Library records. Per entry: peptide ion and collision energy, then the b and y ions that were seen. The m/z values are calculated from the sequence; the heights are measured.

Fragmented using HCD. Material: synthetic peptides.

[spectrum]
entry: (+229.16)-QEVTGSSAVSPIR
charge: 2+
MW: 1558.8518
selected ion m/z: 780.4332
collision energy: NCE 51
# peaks
(175.1190, 74) y1+
(288.2030, 3) y2+
(358.2288, 69) b1+
(385.2558, 15) y3+
(437.2431, 4) y9++
(472.2878, 9) y4+
(487.2714, 100) b2+
(571.3562, 2) y5+
(586.3398, 38) b3+
(642.3933, 3) y6+
(687.3875, 19) b4+
(729.4254, 2) y7+
(744.4089, 16) b5+
(816.4574, 1) y8+
(831.4410, 15) b6+
(873.4789, 3) y9+
(918.4730, 10) b7+
(974.5266, 2) y10+
(989.5101, 3) b8+
(1073.5950, 2) y11+

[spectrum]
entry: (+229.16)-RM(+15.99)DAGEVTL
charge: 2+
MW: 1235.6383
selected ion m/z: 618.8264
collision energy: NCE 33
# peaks
(132.1019, 15) y1+
(233.1496, 85) y2+
(332.2180, 4) y3+
(360.1890, 4) b4++
(386.2713, 5) b1+
(388.6998, 5) b5++
(453.2211, 100) b6++
(502.7552, 60) b7++
(533.3067, 1) b2+
(553.2791, 62) b8++
(589.3192, 4) y6+
(648.3337, 8) b3+
(704.3461, 1) y7+
(905.4348, 20) b6+
(1004.5032, 12) b7+
(1105.5509, 2) b8+

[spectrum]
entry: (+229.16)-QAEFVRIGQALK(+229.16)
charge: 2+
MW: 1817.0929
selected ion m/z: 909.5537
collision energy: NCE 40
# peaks
(358.2288, 100) b1+
(376.2757, 100) y1+
(429.2659, 39) b2+
(489.3598, 38) y2+
(558.3085, 89) b3+
(560.3969, 22) y3+
(630.9031, 26) y9++
(665.3774, 9) b10++
(688.4555, 11) y4+
(705.3769, 56) b4+
(730.9430, 20) y11++
(745.4769, 40) y5+
(804.4453, 43) b5+
(858.5610, 29) y6+
(960.5464, 22) b6+
(1130.6520, 12) b8+
(1460.8787, 54) y11+

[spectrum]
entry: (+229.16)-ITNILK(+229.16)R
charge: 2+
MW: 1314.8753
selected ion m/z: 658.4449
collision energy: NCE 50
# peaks
(175.1190, 86) y1+
(343.2543, 58) b1+
(444.3019, 42) b2+
(487.3214, 8) y6++
(532.3768, 8) y2+
(558.3448, 100) b3+
(645.4609, 7) y3+
(671.4290, 36) b4+
(784.5130, 13) b5+
(872.5879, 5) y5+
(973.6356, 8) y6+

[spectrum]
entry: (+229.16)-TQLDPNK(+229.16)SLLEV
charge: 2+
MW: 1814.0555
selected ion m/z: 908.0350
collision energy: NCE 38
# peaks
(331.2179, 19) b1+
(459.2765, 21) b2+
(572.3605, 12) b3+
(628.3741, 13) b7++
(671.8902, 28) b8++
(687.3875, 100) b4+
(728.4322, 26) b9++
(784.9742, 17) b10++
(849.4955, 19) b11++
(898.4832, 3) b6+
(917.5869, 4) y6+
(1031.6299, 2) y7+
(1128.6826, 39) y8+
(1243.7096, 5) y9+
(1356.7936, 2) y10+
(1484.8522, 2) y11+

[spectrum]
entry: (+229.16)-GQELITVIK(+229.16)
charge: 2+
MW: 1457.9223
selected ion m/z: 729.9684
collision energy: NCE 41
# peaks
(287.1917, 11) b1+
(376.2757, 100) y1+
(415.2502, 10) b2+
(489.3598, 29) y2+
(544.2928, 34) b3+
(588.4282, 7) y3+
(657.3769, 29) b4+
(689.4759, 17) y4+
(770.4610, 16) b5+
(802.5599, 6) y5+
(871.5087, 13) b6+
(970.5771, 9) b7+

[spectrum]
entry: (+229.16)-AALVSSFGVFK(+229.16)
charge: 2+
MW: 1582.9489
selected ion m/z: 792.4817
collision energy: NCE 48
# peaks
(301.2073, 75) b1+
(372.2444, 100) b2+
(376.2757, 25) y1+
(485.3285, 60) b3+
(523.3442, 20) y2+
(584.3969, 21) b4+
(622.4125, 4) y3+
(671.4290, 11) b5+
(679.4340, 7) y4+
(758.4610, 5) b6+
(826.5024, 3) y5+
(905.5294, 1) b7+
(913.5345, 2) y6+
(962.5508, 4) b8+
(1000.5665, 3) y7+

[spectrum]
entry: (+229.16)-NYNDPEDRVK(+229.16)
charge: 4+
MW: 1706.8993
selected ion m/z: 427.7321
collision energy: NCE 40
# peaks
(316.2263, 26) y3++
(373.7397, 33) y4++
(376.2757, 40) y1+
(438.2610, 21) y5++
(475.3441, 18) y2+
(486.7874, 100) y6++
(507.2765, 30) b2+
(601.3223, 7) y8++

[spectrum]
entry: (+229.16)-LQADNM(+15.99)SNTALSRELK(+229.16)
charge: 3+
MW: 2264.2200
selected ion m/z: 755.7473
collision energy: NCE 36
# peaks
(343.2543, 100) b1+
(376.2757, 62) y1+
(387.7554, 15) y4++
(431.2714, 9) y5++
(471.3128, 62) b2+
(487.8134, 6) y6++
(489.3598, 41) y2+
(523.3320, 38) y7++
(542.3500, 24) b3+
(573.8558, 12) y8++
(618.4024, 41) y3+
(630.8773, 44) y9++
(657.3769, 100) b4+
(674.3933, 41) y10++
(771.4199, 26) b5+
(804.9325, 21) y12++
(861.5355, 9) y5+
(862.4459, 3) y13++
(888.9410, 3) b14++
(897.9645, 9) y14++
(918.4553, 6) b6+
(945.4830, 3) b15++
(961.9938, 12) y15++
(974.6196, 6) y6+
(1260.7473, 3) y9+
(1347.7793, 6) y10+

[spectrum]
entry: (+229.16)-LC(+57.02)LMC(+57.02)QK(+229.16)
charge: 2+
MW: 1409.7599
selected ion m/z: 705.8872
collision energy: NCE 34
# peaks
(343.2543, 72) b1+
(376.2757, 52) y1+
(503.2849, 64) b2+
(504.3343, 23) y2+
(616.3690, 50) b3+
(664.3650, 64) y3+
(747.4095, 50) b4+
(795.4055, 54) y4+
(907.4401, 27) b5+
(908.4895, 41) y5+
(1035.4987, 22) b6+
(1068.5201, 100) y6+

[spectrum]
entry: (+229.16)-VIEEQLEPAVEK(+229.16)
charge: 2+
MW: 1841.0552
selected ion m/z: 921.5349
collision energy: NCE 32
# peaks
(329.2386, 43) b1+
(376.2757, 31) y1+
(442.3227, 24) b2+
(505.3183, 24) y2+
(571.3653, 24) b3+
(604.3867, 11) y3+
(675.4238, 4) y4+
(700.4079, 25) b4+
(772.4766, 100) y5+
(828.4664, 36) b5+
(901.5192, 24) y6+
(941.5505, 28) b6+
(1014.6033, 16) y7+
(1070.5931, 65) b7+
(1142.6619, 10) y8+
(1167.6459, 2) b8+
(1238.6830, 5) b9+
(1271.7045, 11) y9+
(1337.7513, 6) b10+
(1400.7471, 12) y10+
(1466.7939, 6) b11+
(1513.8311, 14) y11+